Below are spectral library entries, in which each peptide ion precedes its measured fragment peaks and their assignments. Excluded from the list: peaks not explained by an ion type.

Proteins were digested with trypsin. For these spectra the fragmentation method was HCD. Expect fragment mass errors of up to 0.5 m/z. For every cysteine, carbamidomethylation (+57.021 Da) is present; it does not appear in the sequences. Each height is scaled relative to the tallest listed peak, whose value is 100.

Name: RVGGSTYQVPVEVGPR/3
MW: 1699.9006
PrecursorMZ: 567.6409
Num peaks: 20
329.27 8 y3
411.27 6 y4-NH3
425.58 6 b8(2+)
428.31 10 y4
457.33 6 b5
540.39 14 b6-H2O or y5-NH3
557.47 23 y5
558.41 30 b6
559.42 9 b6+i
656.42 10 y6
693.53 10 a7
721.59 10 b7
753.58 100 y7
754.59 19 y7+i
831.58 5 b8-H2O
849.57 44 b8
850.50 12 b8+i
852.64 10 y8
948.65 18 b9
980.70 5 y9
Posterior probability: 99%